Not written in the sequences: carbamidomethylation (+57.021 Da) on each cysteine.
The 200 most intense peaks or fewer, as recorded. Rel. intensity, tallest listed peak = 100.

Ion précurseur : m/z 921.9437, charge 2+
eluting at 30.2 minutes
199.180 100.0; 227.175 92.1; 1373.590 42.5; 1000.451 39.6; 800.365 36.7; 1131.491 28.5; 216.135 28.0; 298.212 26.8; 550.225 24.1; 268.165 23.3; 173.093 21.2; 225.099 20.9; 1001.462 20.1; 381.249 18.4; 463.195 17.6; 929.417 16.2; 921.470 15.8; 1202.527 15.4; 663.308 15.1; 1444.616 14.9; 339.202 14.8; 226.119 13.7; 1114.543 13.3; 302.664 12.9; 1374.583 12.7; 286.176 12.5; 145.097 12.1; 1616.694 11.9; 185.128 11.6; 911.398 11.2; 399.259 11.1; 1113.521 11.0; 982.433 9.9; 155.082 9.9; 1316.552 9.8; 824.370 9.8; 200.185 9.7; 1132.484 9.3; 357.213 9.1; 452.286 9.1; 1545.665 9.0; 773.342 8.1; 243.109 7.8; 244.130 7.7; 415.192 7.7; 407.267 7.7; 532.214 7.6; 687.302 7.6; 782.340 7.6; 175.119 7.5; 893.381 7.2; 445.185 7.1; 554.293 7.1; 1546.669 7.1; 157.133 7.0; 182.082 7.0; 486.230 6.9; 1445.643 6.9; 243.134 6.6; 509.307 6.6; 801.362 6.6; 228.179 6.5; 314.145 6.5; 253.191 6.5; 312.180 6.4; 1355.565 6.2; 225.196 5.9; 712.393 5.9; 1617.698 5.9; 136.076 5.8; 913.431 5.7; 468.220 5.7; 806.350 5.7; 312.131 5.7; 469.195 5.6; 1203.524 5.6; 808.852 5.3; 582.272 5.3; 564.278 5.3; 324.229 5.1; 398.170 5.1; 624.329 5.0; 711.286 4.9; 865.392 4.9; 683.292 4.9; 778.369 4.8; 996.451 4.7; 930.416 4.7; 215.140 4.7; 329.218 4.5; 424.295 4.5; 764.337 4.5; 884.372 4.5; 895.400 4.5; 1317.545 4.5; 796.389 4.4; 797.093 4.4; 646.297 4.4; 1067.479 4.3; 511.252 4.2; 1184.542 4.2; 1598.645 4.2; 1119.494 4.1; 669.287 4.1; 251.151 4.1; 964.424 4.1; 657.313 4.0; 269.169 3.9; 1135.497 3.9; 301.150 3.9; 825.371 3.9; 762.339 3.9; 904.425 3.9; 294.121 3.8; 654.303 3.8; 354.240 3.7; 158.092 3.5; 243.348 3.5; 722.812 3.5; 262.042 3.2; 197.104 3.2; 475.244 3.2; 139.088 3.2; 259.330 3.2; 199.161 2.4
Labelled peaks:
182.082  y1
463.195  y4
550.225  y5
663.308  y6
800.365  y7
929.417  y8
1000.451  y9
1131.491  y10
1202.527  y11
1316.552  y12
1373.590  y13
687.302  y13^2+
1444.616  y14
722.812  y14^2+
1545.665  y15
773.342  y15^2+
1616.694  y16
808.852  y16^2+
865.392  y17^2+
227.175  b2
298.212  b3
399.259  b4
712.393  b8
445.185  y4-H2O
532.214  y5-H2O
911.398  y8-H2O
982.433  y9-H2O
1355.565  y13-H2O
764.337  y15-H2O^2+
381.249  b4-H2O
452.286  b5-H2O
509.307  b6-H2O
624.329  b7-NH3
582.272  b12-NH3^2+
199.180  a2
913.431  precursor-NH3^2+
145.097  int(AT-CO)
155.082  int(AT-H2O)
157.133  int(LA-CO)
173.093  int(AT)
185.128  int(LA)
197.104  int(SH-CO)
225.099  int(SH)
226.119  int(ATA-H2O)
243.109  int(AGN)
244.130  int(ATA)
251.151  int(HL)
268.165  int(LAT-H2O)
286.176  int(LAT)
294.121  int(SHS-H2O)
301.150  int(ATAG)
312.131  int(SHS)
314.145  int(AGNA)
357.213  int(LATA)
475.244  int(HLSH)
136.076  imm. Y
200.185  a2 iso1
228.179  b2 iso1
269.169  int(LAT-H2O) iso1
801.362  y7 iso1
930.416  y8 iso1
1001.462  y9 iso1
1132.484  y10 iso1
1203.524  y11 iso1
1317.545  y12 iso1
1374.583  y13 iso1
1546.669  y15 iso1
1617.698  y16 iso1
Peptide matches:
1) LLATAGNAMAEHLSHSGY | very strong, 99%
Chemical formula: C79H123N23O26S | Bonds covered: 15 of 17 | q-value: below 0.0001 | Residues whose order the peaks leave open: H15-G17

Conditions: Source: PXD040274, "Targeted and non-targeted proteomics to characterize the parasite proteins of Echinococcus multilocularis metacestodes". Origin (species): Echinococcus multilocularis. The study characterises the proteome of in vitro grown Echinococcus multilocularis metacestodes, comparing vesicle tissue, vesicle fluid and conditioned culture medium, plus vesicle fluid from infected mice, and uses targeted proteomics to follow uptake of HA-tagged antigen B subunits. Recorded for this sample: material: metacestode vesicle tissue; method: nanoLC C18, Q Exactive, data-dependent label-free. Protease: trypsin. Fragmentation used: HCD.